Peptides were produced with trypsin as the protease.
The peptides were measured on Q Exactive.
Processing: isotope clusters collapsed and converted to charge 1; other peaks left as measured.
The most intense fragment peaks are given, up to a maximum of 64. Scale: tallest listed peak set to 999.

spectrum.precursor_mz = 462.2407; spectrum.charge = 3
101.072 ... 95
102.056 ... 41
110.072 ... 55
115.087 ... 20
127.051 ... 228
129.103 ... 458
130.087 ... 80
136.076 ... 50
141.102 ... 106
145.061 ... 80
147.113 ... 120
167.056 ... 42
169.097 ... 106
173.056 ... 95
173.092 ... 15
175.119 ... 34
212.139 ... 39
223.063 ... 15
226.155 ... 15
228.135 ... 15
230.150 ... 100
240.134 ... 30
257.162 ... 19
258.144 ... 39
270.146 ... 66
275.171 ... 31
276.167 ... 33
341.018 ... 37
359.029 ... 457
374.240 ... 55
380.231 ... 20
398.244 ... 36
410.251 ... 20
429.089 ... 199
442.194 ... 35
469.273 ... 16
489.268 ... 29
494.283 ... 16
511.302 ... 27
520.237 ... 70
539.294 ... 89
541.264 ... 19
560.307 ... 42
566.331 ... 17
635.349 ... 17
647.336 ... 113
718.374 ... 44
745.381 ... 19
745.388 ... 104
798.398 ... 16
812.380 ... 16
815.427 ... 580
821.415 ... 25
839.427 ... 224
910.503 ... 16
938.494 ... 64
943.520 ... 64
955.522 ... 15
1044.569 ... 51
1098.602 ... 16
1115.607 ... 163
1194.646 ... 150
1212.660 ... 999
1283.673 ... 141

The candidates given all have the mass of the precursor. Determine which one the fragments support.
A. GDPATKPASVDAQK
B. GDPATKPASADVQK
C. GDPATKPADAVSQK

Candidate B: GDPATKPASADVQK. Count the b and y ions that match: 12 for A, 14 for B and 11 for C.

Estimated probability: 0.99
Assignments:
ion	m/z
imm Q	101.072
y1-H2O	129.103
y1-NH3	130.087
internal-PA-CO	141.102
a2	145.061
y1	147.113
internal-PA	169.097
b2	173.056
internal-AT	173.092
internal-TK-H2O	212.139
internal-KP	226.155
internal-VQ	228.135
internal-TK	230.150
y2-H2O	257.162
y2-NH3	258.144
internal-PAT	270.146
y2	275.171
y3	374.240
b5	442.194
y4	489.268
internal-PASADV	541.264
y5	560.307
internal-PATKPA	566.331
y6	647.336
y7	718.374
y8-NH3	798.398
y8	815.427
y9	943.520
y10	1044.569
y11	1115.607
y12-H2O	1194.646
y12	1212.660